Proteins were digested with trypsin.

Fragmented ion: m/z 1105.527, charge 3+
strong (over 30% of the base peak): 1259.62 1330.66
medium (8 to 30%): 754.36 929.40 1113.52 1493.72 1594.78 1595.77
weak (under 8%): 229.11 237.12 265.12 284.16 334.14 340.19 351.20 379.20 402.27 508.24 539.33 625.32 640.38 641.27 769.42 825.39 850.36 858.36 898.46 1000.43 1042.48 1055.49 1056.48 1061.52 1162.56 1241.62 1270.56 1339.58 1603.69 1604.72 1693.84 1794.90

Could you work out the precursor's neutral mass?
A neutral mass of 3313.559 Da follows from (m/z − 1.00728) × 3.

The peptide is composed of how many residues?
31 residues.

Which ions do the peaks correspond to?
402.27: y4, 539.33: y5 +H, 640.38: y6 +T, 769.42: y7 +E, 898.46: y8 +E, 1061.52: y9 +Y, 1162.56: y10 +T, 1259.62: y11 +P, 1330.66: y12 +A, 1493.72: y13 +Y, 1594.78: y14 +T, 1693.84: y15 +V, 1794.90: y16 +T, 625.32: b6, 754.36: b7 +E, 825.39: b8 +A, 1055.49: b10 +TE, 1270.56: b13 +GSA, 1241.62: y11-H2O, 1339.58: b14-H2O, 1603.69: b16-H2O, 237.12: internal YT-CO, 265.12: internal YT, 340.19: internal PLE

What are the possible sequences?
1. IDEGPLEATEGSASYTVTYAPTYEETHALAK, probability 99%

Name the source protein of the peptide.
Dynactin subunit (SMACR_01640, A0A8S9A536), residues 193 to 223.